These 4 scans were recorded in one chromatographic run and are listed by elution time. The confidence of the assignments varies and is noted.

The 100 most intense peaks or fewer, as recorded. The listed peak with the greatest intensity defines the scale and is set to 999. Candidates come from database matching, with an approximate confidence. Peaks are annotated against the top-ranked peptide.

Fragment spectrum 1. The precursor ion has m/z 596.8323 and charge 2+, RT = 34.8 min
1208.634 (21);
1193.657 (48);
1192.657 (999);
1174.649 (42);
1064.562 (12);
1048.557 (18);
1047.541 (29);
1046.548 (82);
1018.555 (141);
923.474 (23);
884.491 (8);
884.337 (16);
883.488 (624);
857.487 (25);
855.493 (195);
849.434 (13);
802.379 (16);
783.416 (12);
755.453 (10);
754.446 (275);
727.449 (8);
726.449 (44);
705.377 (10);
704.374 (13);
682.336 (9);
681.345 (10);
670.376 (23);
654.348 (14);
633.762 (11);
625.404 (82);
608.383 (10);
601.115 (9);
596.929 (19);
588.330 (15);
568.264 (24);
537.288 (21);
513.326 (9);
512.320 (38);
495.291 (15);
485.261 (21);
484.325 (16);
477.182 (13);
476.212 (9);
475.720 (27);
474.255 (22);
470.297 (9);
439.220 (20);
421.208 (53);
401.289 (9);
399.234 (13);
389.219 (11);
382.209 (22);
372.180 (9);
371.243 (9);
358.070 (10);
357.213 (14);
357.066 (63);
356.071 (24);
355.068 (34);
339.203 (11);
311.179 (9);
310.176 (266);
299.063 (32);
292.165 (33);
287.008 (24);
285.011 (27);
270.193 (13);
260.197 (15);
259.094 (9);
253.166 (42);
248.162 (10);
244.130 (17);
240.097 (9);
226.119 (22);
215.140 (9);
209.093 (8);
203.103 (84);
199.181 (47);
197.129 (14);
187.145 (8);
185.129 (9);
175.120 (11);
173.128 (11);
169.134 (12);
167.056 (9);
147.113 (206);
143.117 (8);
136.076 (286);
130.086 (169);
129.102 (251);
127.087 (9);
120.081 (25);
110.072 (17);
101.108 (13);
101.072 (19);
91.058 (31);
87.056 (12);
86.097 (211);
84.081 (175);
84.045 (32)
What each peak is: 147.113 y1 +K; 310.176 y2 +Y; 439.220 y3 +E; 568.264 y4 +E; 681.345 y5 +L; 923.474 y7 +EL; 270.193 b2 +LR; 399.234 b3 +E; 512.320 b4 +L; 625.404 b5 +L; 754.446 b6 +E; 883.488 b7 +E; 1046.548 b8 +Y; 129.102 y1-H2O; 130.086 y1-NH3; 292.165 y2-H2O; 421.208 y3-H2O; 253.166 b2-NH3; 382.209 b3-NH3; 495.291 b4-NH3; 371.243 a3; 484.325 a4; 726.449 a6; 855.493 a7; 1018.555 a8; 1192.657 parent; 259.094 int(EE); 485.261 int(ELLE); 84.045 E-H2O immonium; 84.081 K-NH3 immonium; 86.097 L/I immonium; 101.108 K immonium; 136.076 Y immonium; 311.179 y2 isotope; 513.326 b4 isotope; 727.449 a6 isotope; 755.453 b6 isotope; 884.491 b7 isotope; 1193.657 parent isotope
Rank 1: LRELLEEYK (0.99)
PTMs: none
Precursor error: +0.1 ppm
Share of listed intensity explained: 80%

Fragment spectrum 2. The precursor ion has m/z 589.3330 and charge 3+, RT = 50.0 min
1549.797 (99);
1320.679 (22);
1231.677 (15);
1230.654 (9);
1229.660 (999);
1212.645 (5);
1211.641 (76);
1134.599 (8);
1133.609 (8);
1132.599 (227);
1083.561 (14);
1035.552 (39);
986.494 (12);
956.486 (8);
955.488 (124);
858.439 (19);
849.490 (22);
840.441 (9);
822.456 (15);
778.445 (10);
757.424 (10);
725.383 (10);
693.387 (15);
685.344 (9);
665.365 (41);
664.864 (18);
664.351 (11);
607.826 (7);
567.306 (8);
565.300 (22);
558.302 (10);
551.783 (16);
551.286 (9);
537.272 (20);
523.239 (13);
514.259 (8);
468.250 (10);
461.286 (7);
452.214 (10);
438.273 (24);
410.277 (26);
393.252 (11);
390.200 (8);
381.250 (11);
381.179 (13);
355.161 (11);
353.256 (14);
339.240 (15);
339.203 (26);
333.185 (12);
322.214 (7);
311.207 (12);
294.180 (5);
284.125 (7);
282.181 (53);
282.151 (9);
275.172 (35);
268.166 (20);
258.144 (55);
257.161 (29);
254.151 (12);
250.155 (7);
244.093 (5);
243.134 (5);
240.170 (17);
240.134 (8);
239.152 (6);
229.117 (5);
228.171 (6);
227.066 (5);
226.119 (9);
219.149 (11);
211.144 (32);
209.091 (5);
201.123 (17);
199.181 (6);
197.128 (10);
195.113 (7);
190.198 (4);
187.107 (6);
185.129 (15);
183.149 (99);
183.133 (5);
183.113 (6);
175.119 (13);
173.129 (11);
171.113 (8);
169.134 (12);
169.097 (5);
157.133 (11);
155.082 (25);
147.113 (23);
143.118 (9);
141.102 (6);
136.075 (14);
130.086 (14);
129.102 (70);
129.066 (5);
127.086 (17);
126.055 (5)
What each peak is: 147.113 y1 +K; 275.172 y2 +Q; 390.200 y3 +D; 537.272 y4 +F; 665.365 y5 +K; 333.185 y5 2+; 778.445 y6 +I; 849.490 y7 +A; 1035.552 y9 +GE; 1132.599 y10 +P; 1229.660 y11 +P; 664.864 y12 2+ +V; 254.151 b3 +VGP; 438.273 b5 +IA; 130.086 y1-NH3; 257.161 y2-H2O; 258.144 y2-NH3; 1211.641 y11-H2O; 129.102 a2; 410.277 a5; 127.086 int(GP-CO); 143.118 int(AV-CO); 155.082 int(GP); 157.133 int(IA-CO); 169.134 int(VP-CO); 171.113 int(AV); 183.149 int(PI-CO); 185.129 int(IA); 195.113 int(PP); 197.128 int(VP); 211.144 int(PI); 244.093 int(DQ); 268.166 int(GPI); 282.181 int(PIA); 284.125 int(PGE); 294.180 int(VPP); 339.203 int(GPIA); 355.161 int(PGEA); 381.179 int(PPGE); 381.250 int(PIAV); 452.214 int(PPGEA); 468.250 int(PGEAI); 565.300 int(PPGEAI); 1133.609 y10 isotope; 1212.645 y11-H2O isotope; 1230.654 y11 isotope
Rank 1: VGPIAVPPGEAIKFDQK (0.99)
PTMs: none
Precursor error: -0.1 ppm
Share of listed intensity explained: 75%

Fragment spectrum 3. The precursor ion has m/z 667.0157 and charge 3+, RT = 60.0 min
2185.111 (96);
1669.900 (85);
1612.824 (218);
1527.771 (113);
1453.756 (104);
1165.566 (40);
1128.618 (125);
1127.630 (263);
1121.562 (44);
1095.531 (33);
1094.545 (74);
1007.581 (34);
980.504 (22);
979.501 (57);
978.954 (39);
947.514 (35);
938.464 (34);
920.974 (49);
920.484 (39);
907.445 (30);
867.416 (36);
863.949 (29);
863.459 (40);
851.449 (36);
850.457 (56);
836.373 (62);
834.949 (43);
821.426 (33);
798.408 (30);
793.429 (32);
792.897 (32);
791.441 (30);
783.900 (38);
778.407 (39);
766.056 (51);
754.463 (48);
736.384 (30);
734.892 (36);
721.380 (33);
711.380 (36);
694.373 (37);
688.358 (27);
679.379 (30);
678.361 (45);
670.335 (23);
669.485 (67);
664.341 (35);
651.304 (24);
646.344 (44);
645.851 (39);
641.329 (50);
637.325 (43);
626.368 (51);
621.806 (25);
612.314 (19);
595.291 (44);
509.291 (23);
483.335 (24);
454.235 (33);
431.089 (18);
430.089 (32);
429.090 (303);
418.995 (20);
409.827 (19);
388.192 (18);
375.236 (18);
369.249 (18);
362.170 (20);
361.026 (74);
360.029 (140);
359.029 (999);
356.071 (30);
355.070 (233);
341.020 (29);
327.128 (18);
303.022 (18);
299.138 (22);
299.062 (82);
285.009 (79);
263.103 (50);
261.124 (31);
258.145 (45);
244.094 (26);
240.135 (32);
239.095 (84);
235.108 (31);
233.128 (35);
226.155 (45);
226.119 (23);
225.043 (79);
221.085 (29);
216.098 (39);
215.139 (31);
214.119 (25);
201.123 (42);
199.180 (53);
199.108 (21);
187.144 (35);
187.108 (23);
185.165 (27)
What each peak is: 626.368 y6; 754.463 y7 +K; 1127.630 y10 +PFE; 645.851 y11 2+ +Y; 1453.756 y12 +Y; 1527.771 b13
Rank 1: APYTIYYPFEKGPISPR (0.90)
PTMs: none
Precursor error: +0.1 ppm
Share of listed intensity explained: 10%

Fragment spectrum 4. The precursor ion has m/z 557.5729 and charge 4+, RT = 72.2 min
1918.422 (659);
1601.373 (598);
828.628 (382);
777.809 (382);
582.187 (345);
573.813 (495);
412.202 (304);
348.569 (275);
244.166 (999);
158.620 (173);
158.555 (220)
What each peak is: 244.166 y2 +PK; 412.202 b7 2+; 573.813 b10 2+ +PLL
Rank 1: DKVHDLDPLLAGPTAIITIPK (0.60)

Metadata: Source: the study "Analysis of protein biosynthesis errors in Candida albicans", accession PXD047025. organism=Candida albicans. Digestion enzyme: trypsin. The instrument was Q Exactive.